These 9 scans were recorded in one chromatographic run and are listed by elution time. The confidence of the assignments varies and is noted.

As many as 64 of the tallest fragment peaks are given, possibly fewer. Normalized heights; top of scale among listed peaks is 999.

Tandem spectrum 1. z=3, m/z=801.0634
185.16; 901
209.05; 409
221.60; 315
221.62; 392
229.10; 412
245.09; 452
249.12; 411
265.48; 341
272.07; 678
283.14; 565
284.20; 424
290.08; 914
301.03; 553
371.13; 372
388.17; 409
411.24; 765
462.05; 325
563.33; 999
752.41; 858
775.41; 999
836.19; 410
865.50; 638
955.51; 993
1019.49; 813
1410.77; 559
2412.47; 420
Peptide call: EC(cam)VQPGQKPMLIPM(ox)PDYRPK with an M+1 precursor, possible
Peak assignments: b2-H2O (272.07); int QPG (283.14); b2 (290.08); b3-H2O (371.13); int C(cam)VQ (388.17); int PGQK (411.24); y4 (563.33); y6 (775.41); y8 (1019.49)

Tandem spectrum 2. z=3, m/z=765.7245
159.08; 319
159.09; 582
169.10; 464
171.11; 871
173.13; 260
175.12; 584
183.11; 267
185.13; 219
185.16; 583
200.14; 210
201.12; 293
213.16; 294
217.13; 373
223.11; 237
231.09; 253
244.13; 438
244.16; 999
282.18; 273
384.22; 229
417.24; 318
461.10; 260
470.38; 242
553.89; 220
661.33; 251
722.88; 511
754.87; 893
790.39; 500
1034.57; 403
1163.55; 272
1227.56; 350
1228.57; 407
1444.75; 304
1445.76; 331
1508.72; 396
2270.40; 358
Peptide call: VAISTSGVAPALSGFM(ox)KEDLER with an M+1 precursor, probable
Chemical formula: C99H164N26O34S
Backbone bonds with an ion: 6 of 21
Peak assignments: b2 (171.11); y1 (175.12); int SGV (244.13); int PAL (282.18); y3 (417.24); y13²⁺ (754.87); y14²⁺ (790.39); y10 (1227.56); y10 M+1 (1228.57); y13 (1508.72)

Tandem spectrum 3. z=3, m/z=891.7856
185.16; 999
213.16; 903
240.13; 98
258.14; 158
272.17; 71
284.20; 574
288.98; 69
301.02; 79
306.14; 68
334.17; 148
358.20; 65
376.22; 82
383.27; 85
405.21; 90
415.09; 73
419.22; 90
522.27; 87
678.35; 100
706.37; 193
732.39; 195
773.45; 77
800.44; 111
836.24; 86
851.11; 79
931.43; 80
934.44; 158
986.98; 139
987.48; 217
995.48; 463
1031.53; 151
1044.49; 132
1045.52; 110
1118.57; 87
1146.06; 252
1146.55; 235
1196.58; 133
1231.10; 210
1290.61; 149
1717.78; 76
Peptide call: VIAVSVDPLDSHKGWISDINETQK with a sodium ion in place of a proton (+21.982 Da); the site is not settled, possible
Peak assignments: a2 (185.16); b2 (213.16); y2-NH3 (258.14); b3 (284.20); y3-H2O (358.20); y3 (376.22); b4 (383.27); y6 (732.39); y8 (934.44); y17-NH3²⁺ (986.98); y17-NH3²⁺ M+1 (987.48); y17²⁺ (995.48); b10 (1031.53); y18-NH3²⁺ (1044.49); b11 (1118.57); y20²⁺ (1146.06); y22²⁺ (1231.10); y11 (1290.61)

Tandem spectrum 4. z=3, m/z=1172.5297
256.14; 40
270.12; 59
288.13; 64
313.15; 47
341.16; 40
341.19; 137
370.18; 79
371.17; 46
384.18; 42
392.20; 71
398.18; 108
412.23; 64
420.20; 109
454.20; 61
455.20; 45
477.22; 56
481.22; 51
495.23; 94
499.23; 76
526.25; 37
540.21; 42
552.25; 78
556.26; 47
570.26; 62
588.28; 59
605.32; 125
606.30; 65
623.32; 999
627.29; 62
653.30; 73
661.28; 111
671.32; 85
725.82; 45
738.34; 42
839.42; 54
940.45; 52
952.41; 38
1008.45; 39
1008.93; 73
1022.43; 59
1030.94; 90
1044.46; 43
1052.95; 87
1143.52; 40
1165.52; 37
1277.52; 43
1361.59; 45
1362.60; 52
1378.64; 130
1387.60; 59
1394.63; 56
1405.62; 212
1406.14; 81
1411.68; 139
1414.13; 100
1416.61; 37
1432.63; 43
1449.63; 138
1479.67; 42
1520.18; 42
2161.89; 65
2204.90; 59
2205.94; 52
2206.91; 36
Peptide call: AGTWTATPWSGAGLAVHTGEDPFNITTDPNAHGK with a calcium ion in place of two protons (+37.947 Da) (unlocalised), unlikely; or AGTWTATPWSGAGIAVHTGEDPFNITTDPNAHGK plus a calcium ion in place of two protons (+37.947 Da), site not determined, unlikely
Peak assignments, taking the likeliest candidate: int TW-H2O (270.12); int TW (288.13); y3 (341.19); int PWS (371.17); b4-H2O (398.18); y4 (412.23); y8²⁺ (420.20); int PNAHG (477.22); b5-H2O (499.23); b6-H2O (570.26); b6 (588.28); y6-NH3 (606.30); y6 (623.32); b7-H2O (671.32); y7 (738.34); y9 (940.45); y19²⁺ (1044.46); b21²⁺ (1052.95); y27-NH3²⁺ (1405.62); y13 (1411.68); y27²⁺ (1414.13)

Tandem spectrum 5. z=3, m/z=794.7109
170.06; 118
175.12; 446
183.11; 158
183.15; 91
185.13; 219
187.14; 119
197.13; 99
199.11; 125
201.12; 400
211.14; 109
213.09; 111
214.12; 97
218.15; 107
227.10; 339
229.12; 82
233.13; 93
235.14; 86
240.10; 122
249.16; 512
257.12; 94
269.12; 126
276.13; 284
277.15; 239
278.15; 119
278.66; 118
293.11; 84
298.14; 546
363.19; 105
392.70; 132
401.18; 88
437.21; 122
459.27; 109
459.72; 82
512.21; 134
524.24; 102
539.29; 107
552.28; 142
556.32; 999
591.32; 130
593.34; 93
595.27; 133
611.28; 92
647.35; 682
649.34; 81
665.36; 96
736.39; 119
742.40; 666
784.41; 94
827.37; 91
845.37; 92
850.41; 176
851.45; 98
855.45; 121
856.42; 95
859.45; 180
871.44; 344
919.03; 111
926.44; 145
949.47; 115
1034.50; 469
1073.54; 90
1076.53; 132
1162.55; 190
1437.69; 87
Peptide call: EVSPEAMTVFQQYEWPGNIR with an M+1 precursor, confident
Chemical formula: C107H157N27O33S
Backbone bonds with an ion: 10 of 19
Peak assignments: y1 (175.12); int PE-CO (199.11); a2 (201.12); int PE (227.10); b2 (229.12); int QQ (257.12); int PGN (269.12); int FQ (276.13); y5²⁺ (278.66); int YE (293.11); b3-H2O (298.14); y6-NH3²⁺ (363.19); y4 (459.27); b5-H2O (524.24); y5-NH3 (539.29); y5 (556.32); b6-H2O (595.27); y6 (742.40); b8 (845.37); y7 (871.44); y8 (1034.50); y9 (1162.55); y11 (1437.69)

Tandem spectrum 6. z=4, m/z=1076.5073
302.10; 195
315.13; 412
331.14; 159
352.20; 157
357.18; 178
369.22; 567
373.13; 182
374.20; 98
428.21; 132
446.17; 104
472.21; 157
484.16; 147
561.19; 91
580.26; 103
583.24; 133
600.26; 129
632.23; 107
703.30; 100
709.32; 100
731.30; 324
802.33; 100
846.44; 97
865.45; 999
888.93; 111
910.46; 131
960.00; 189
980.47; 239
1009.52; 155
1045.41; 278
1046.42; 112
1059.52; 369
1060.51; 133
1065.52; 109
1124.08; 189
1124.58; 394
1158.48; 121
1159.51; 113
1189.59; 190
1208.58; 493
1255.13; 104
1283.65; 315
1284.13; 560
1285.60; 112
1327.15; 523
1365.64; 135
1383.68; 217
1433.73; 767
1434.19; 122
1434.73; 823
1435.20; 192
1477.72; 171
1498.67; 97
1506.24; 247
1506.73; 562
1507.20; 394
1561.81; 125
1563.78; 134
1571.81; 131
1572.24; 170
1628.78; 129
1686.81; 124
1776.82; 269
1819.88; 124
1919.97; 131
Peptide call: MQADDAVAQDLMGSTLSGMMTQVVEEKPKPSGTTQAYLDR with an M+3 precursor, confident
Chemical formula: C179H295N49O65S4
Backbone bonds with an ion: 22 of 39
Peak assignments: int ADD (302.10); int QAD (315.13); b3 (331.14); int QDL (357.18); int ADDA (373.13); int AQDL (428.21); b4 (446.17); b5 (561.19); b6 (632.23); a7 (703.30); b7 (731.30); b8 (802.33); y16²⁺ (910.46); y17²⁺ (960.00); y18²⁺ (1009.52); b10 (1045.41); y20²⁺ (1124.08); y20²⁺ M+1 (1124.58); y21²⁺ (1189.59); y11 (1208.58); y22²⁺ (1255.13); y23²⁺ (1283.65); y36³⁺ (1285.60); y24²⁺ (1327.15); y25²⁺ (1383.68); y13 (1433.73); y26²⁺ (1434.19); y13 M+1 (1434.73); y27²⁺ (1477.72); y28²⁺ (1506.24); y28²⁺ M+1 (1506.73); y14 (1561.81); y33-NH3²⁺ (1776.82); y16 (1819.88)

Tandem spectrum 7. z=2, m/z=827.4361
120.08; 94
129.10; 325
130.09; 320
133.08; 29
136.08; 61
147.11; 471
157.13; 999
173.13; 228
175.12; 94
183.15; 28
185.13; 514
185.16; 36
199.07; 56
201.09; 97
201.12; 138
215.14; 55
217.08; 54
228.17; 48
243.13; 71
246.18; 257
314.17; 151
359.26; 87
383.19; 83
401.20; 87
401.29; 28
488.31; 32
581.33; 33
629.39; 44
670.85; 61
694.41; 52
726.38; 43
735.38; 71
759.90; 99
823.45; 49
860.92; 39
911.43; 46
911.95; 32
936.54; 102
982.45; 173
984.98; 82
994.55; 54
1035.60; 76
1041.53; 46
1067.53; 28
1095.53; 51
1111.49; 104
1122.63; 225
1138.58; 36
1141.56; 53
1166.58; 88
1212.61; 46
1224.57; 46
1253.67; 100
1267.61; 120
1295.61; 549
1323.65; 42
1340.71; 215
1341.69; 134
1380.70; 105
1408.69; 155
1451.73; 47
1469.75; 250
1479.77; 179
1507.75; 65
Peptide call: AIESMSVLELAELVK plus a sodium ion in place of a proton (+21.982 Da), site not determined, probable
Peak assignments: y1-H2O (129.10); y1-NH3 (130.09); y1 (147.11); a2 (157.13); b2 (185.13); int ES-H2O (199.07); int AE (201.09); int IE-CO (215.14); int ES (217.08); y2-H2O (228.17); int IE (243.13); y2 (246.18); b3 (314.17); y3 (359.26); b4-H2O (383.19); b4 (401.20); y4 (488.31); y12²⁺ (670.85); y13-H2O²⁺ (726.38); y13²⁺ (735.38); y7 (823.45); y8 (936.54); b9 (982.45); y9 (1035.60); a10 (1067.53); b10 (1095.53); y10 (1122.63); a11 (1138.58); b11 (1166.58); y11 (1253.67); a12 (1267.61); b12 (1295.61); y12 (1340.71); a13 (1380.70); b13 (1408.69); y13-H2O (1451.73); y13 (1469.75); a14 (1479.77); b14 (1507.75)

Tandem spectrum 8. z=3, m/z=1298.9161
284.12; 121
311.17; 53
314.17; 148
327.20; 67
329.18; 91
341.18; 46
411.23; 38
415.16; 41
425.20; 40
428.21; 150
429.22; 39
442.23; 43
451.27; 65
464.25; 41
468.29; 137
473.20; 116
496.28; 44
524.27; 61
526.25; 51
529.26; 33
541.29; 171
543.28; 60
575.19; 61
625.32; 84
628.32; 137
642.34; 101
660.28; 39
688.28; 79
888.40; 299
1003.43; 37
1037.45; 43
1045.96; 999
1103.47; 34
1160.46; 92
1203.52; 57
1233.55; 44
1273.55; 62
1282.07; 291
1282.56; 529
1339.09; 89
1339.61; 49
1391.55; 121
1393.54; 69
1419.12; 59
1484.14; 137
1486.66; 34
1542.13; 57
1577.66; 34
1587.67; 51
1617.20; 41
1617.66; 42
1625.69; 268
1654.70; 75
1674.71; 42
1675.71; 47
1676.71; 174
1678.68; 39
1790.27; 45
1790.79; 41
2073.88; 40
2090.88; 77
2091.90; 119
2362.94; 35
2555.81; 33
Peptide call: DVVNLTPADMC(cam)LPPYDPYRSPVPC(cam)MDMEC(cam)PPVR with an M+3 precursor, confident
Chemical formula: C167H259N43O52S6
Backbone bonds with an ion: 16 of 32
Peak assignments: int PAD (284.12); int NLT-H2O (311.17); b3 (314.17); int VNL (327.20); int NLT (329.18); int PADM (415.16); b4 (428.21); y4-NH3 (451.27); y4 (468.29); int PPYD (473.20); b5-NH3 (524.27); b5 (541.29); int PADMC(cam) (575.19); b6-NH3 (625.32); y5 (628.32); b6 (642.34); int PADMC(cam)L (688.28); y7 (888.40); y8 (1003.43); y17-NH3²⁺ (1037.45); y17²⁺ (1045.96); y18²⁺ (1103.47); y20²⁺ (1233.55); y21-NH3²⁺ (1273.55); y21²⁺ (1282.07); y11 (1391.55); y24²⁺ (1484.14); y13 (1587.67); y27-NH3²⁺ (1617.20); y27²⁺ (1625.69); y14 (1674.71); y14 M+1 (1675.71); y14 M+2 (1676.71); y17-NH3 (2073.88)

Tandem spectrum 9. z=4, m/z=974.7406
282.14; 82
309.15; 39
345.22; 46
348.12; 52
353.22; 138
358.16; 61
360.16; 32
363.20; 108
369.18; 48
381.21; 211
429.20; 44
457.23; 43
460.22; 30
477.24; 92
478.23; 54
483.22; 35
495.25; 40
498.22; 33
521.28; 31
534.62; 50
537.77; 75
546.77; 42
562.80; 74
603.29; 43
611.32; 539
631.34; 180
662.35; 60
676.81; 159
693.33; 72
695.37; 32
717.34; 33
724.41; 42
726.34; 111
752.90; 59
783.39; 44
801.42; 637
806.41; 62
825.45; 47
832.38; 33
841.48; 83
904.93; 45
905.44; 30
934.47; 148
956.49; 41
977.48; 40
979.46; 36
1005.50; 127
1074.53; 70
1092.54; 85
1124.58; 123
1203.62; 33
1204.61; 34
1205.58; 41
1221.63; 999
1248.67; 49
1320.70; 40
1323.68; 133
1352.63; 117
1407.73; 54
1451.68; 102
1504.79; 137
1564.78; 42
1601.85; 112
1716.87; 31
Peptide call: ALAHQGDLQASMEVLEDAVTVNPPSVPPAMTHLELGR with an M+2 precursor, probable; or ALAHQGDLQASMEVLEDAVTVN(deam)PPSVPPAMTHLELGR with an M+1 precursor, unlikely
Chemical formula: C168H273N47O55S2
Backbone bonds with an ion: 20 of 36
Peak assignments, taking the likeliest candidate: int PPS (282.14); int NPP (309.15); y3 (345.22); int SME (348.12); int LED (358.16); int MEV (360.16); int PPSV (381.21); int LEDA (429.20); int VLED (457.23); b5 (521.28); y15³⁺ (534.62); b11-H2O²⁺ (537.77); b11²⁺ (546.77); y10²⁺ (562.80); b12-H2O²⁺ (603.29); y11²⁺ (611.32); b13²⁺ (676.81); b7 (693.33); y13-H2O²⁺ (695.37); b14-H2O²⁺ (717.34); y6 (724.41); b14²⁺ (726.34); y14²⁺ (752.90); y15²⁺ (801.42); b8 (806.41); y7 (825.45); b17²⁺ (904.93); b9 (934.47); y8 (956.49); b10 (1005.50); b11-H2O (1074.53); b11 (1092.54); y10 (1124.58); y11-H2O (1203.62); y11-NH3 (1204.61); y11 (1221.63); y12 (1320.70); b13 (1352.63); y13 (1407.73); b14 (1451.68); y14 (1504.79); b15 (1564.78); y15 (1601.85)

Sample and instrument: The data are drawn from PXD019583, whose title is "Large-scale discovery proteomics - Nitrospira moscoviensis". Source organism: Nitrospira moscoviensis. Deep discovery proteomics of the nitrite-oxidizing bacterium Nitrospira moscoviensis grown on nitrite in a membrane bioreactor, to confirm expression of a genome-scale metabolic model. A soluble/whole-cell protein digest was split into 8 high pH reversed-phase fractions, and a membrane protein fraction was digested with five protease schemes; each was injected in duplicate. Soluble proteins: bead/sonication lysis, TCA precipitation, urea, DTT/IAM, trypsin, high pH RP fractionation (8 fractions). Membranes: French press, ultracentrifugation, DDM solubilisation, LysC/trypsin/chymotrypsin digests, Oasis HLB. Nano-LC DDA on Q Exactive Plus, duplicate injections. Experimental condition: run type: fraction series; strain: M-1; genome: NZ_CP011801.1; material: cells; medium: NOB mineral salts medium with nitrite; setting: membrane bioreactor, steady state; extract: soluble protein fraction, high pH reversed-phase fractionated; fraction: high pH fraction 6. Enzyme: trypsin.